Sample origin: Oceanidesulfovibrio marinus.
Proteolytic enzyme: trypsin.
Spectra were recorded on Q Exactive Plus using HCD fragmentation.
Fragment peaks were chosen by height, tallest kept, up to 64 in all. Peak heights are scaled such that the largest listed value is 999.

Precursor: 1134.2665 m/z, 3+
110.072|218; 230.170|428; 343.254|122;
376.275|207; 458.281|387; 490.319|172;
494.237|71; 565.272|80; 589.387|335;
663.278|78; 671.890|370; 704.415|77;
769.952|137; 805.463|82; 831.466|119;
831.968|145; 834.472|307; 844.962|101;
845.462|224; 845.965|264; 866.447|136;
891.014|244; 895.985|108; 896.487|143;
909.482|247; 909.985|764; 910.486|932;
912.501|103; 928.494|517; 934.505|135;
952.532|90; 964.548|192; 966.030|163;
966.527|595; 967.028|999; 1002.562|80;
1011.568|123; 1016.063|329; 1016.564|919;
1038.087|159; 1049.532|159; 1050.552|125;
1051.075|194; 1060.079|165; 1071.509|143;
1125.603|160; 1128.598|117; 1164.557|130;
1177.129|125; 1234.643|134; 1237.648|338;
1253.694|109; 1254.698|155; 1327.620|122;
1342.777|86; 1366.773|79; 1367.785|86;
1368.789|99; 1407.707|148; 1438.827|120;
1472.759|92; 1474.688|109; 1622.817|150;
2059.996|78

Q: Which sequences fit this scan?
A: (tmt)-LNAGGGLDGK(tmt)PVELFFYDDETDVNK(tmt)
How sure: confident, 99%
Lower-ranked matches: n/a

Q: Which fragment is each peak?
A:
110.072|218 unassigned; 230.170|428 cleaved tag; 343.254|122 b1;
376.275|207 y1; 458.281|387 unassigned; 490.319|172 y2;
494.237|71 unassigned; 565.272|80 unassigned; 589.387|335 y3;
663.278|78 unassigned; 671.890|370 unassigned; 704.415|77 y4;
769.952|137 unassigned; 805.463|82 y5; 831.466|119 unassigned;
831.968|145 unassigned; 834.472|307 unassigned; 844.962|101 unassigned;
845.462|224 unassigned; 845.965|264 unassigned; 866.447|136 unassigned;
891.014|244 unassigned; 895.985|108 unassigned; 896.487|143 unassigned;
909.482|247 unassigned; 909.985|764 unassigned; 910.486|932 b8-NH3;
912.501|103 unassigned; 928.494|517 unassigned; 934.505|135 y6;
952.532|90 unassigned; 964.548|192 unassigned; 966.030|163 unassigned;
966.527|595 b9-H2O; 967.028|999 unassigned; 1002.562|80 unassigned;
1011.568|123 unassigned; 1016.063|329 unassigned; 1016.564|919 unassigned;
1038.087|159 unassigned; 1049.532|159 y7; 1050.552|125 unassigned;
1051.075|194 unassigned; 1060.079|165 unassigned; 1071.509|143 unassigned;
1125.603|160 unassigned; 1128.598|117 p-NH3^3; 1164.557|130 y8;
1177.129|125 unassigned; 1234.643|134 unassigned; 1237.648|338 y17^2;
1253.694|109 unassigned; 1254.698|155 unassigned; 1327.620|122 y9;
1342.777|86 unassigned; 1366.773|79 unassigned; 1367.785|86 unassigned;
1368.789|99 unassigned; 1407.707|148 unassigned; 1438.827|120 unassigned;
1472.759|92 y23^2; 1474.688|109 y10; 1622.817|150 unassigned;
2059.996|78 y15

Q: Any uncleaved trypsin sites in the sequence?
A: The peptide contains none.

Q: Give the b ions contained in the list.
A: b1.

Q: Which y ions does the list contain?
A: y1, y2, y3, y4, y5, y6, y7, y8, y9, y10, y15, y17 and y23.

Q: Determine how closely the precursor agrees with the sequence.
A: Calculation gives m/z 1134.2675, hence an error of -0.9 ppm.